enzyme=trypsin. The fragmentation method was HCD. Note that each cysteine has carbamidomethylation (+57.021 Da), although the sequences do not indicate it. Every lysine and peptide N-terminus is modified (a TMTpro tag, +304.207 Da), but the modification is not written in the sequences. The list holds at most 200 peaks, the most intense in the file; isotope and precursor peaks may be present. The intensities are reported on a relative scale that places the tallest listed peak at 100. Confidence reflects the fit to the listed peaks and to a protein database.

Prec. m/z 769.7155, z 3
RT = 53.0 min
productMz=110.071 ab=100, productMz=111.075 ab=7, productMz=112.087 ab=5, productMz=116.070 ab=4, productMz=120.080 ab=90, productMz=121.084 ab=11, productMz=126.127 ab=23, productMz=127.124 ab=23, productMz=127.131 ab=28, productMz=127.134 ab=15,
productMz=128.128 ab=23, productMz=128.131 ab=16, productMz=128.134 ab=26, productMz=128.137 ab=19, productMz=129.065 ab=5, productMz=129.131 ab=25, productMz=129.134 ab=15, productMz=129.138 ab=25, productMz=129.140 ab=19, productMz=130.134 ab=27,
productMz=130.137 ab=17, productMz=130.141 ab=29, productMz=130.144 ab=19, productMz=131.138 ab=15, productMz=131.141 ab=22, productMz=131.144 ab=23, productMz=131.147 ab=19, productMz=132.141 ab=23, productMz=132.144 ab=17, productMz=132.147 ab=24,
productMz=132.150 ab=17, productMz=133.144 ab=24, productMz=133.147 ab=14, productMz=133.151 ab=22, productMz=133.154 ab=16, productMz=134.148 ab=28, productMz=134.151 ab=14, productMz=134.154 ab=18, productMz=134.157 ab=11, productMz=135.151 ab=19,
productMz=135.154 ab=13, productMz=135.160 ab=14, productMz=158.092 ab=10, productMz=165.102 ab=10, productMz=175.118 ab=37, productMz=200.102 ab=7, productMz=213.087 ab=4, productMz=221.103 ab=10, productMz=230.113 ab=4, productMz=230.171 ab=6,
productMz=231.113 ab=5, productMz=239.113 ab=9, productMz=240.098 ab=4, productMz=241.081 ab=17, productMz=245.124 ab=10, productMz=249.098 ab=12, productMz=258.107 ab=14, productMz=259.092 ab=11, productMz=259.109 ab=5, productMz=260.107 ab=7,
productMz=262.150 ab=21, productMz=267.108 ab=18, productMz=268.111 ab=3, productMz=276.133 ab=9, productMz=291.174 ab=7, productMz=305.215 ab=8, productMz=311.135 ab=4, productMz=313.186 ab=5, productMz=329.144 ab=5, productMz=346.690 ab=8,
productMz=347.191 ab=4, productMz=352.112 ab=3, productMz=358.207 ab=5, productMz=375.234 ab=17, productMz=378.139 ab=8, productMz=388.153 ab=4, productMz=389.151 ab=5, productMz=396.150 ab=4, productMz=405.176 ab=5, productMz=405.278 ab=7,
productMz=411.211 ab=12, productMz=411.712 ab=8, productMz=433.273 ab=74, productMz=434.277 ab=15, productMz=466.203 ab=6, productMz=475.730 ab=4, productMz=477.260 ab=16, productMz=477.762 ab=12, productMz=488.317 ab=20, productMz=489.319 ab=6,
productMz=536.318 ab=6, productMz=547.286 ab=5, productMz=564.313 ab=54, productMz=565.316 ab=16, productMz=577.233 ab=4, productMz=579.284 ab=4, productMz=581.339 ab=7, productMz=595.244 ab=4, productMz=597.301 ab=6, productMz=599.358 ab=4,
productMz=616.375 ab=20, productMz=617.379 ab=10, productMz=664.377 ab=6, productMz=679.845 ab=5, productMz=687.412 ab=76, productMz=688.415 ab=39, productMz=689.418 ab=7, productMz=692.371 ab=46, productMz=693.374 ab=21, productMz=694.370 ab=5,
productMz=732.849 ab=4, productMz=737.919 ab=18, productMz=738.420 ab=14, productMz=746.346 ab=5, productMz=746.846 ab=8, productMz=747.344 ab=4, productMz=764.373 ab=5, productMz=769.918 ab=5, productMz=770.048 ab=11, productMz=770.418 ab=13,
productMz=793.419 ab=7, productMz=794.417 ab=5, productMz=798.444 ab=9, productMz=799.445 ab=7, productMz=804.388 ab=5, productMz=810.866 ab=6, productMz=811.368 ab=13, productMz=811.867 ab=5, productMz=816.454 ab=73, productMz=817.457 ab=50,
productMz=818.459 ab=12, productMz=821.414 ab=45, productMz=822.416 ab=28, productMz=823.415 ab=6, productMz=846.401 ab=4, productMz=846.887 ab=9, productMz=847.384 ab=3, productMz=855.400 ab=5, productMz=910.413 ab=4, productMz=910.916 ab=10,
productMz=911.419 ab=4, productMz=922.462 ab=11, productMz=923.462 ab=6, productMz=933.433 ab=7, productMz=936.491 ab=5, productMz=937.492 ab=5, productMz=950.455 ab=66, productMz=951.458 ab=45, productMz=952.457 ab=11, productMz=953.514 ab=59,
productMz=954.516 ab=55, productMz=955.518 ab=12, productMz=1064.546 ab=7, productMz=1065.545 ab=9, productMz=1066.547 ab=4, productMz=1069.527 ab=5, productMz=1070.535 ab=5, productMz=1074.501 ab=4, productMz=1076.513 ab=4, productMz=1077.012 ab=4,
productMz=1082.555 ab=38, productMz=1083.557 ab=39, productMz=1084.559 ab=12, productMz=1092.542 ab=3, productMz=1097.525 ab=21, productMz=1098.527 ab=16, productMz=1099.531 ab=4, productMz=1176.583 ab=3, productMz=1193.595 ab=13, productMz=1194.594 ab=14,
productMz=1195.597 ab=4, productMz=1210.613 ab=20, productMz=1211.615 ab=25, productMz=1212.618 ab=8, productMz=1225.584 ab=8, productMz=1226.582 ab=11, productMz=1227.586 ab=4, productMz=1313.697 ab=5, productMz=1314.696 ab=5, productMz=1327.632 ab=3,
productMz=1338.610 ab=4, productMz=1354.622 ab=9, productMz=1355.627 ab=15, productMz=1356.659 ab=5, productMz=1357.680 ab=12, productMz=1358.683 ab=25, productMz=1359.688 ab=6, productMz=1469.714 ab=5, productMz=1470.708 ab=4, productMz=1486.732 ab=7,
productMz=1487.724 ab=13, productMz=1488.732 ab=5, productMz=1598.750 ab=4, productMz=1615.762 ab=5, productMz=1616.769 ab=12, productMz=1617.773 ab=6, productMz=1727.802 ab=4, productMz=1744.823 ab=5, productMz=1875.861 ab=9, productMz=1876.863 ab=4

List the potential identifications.
1. QMQEEFQEHEAQLLSR (99%)

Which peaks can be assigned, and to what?
175.118: y1
262.150: y2
375.234: y3
488.317: y4
616.375: y5
687.412: y6
816.454: y7
953.514: y8
477.260: y8^2
1082.555: y9
1210.613: y10
1357.680: y11
1486.732: y12
1615.762: y13
433.273: b1
564.313: b2
692.371: b3
821.414: b4
950.455: b5
1097.525: b6
1225.584: b7
1354.622: b8
746.346: b9^2
810.866: b10^2
910.413: b12^2
158.092: y1-17
245.124: y2-17
358.207: y3-17
798.444: y7-18
936.491: y8-17
1064.546: y9-18
1193.595: y10-17
597.301: y10-17^2
1598.750: y13-17
547.286: b2-17
804.388: b4-17
933.433: b5-17
405.278: a1
536.318: a2
664.377: a3
793.419: a4
922.462: a5
1069.527: a6
200.102: internal-AQ
230.113: internal-QE-28
239.113: internal-EH-28
240.098: internal-QE-18
241.081: internal-EE-18
249.098: internal-EH-18
258.107: internal-QE
259.092: internal-EE
260.107: internal-MQ
267.108: internal-EH
276.133: internal-FQ
311.135: internal-EAQ-18
313.186: internal-AQL
329.144: internal-EAQ
378.139: internal-EHE-18
389.151: internal-MQE
396.150: internal-EHE
405.176: internal-EFQ
466.203: internal-HEAQ
110.071: imm(H)
112.087: imm(R-17)
120.080: imm(F)
305.215: whole tag
126.127: tag reporter
127.124: tag reporter
127.131: tag reporter
127.134: tag reporter
128.128: tag reporter
128.131: tag reporter
128.134: tag reporter
128.137: tag reporter
129.131: tag reporter
129.134: tag reporter
129.138: tag reporter
129.140: tag reporter
130.134: tag reporter
130.137: tag reporter
130.141: tag reporter
130.144: tag reporter
131.138: tag reporter
131.141: tag reporter
131.144: tag reporter
131.147: tag reporter
132.141: tag reporter
132.144: tag reporter
132.147: tag reporter
132.150: tag reporter
133.144: tag reporter
133.147: tag reporter
133.151: tag reporter
133.154: tag reporter
134.148: tag reporter
134.151: tag reporter
134.154: tag reporter
134.157: tag reporter
135.151: tag reporter
135.154: tag reporter
135.160: tag reporter
111.075: imm(H) M+1
121.084: imm(F) M+1
259.109: internal-QE M+1
268.111: internal-EH M+1
434.277: b1 M+1
477.762: y8^2 M+1
489.319: y4 M+1
565.316: b2 M+1
617.379: y5 M+1
688.415: y6 M+1
689.418: y6 M+2
693.374: b3 M+1
746.846: b9^2 M+1
747.344: b9^2 M+2
794.417: a4 M+1
799.445: y7-18 M+1
817.457: y7 M+1
818.459: y7 M+2
822.416: b4 M+1
823.415: b4 M+2
923.462: a5 M+1
937.492: y8-17 M+1
951.458: b5 M+1
952.457: b5 M+2
954.516: y8 M+1
955.518: y8 M+2
1065.545: y9-18 M+1
1066.547: y9-18 M+2
1070.535: a6 M+1
1083.557: y9 M+1
1084.559: y9 M+2
1098.527: b6 M+1
1099.531: b6 M+2
1194.594: y10-17 M+1
1195.597: y10-17 M+2
1211.615: y10 M+1
1212.618: y10 M+2
1226.582: b7 M+1
1227.586: b7 M+2

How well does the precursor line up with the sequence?
The m/z should be 769.7168 in theory, so the error is -1.7 ppm.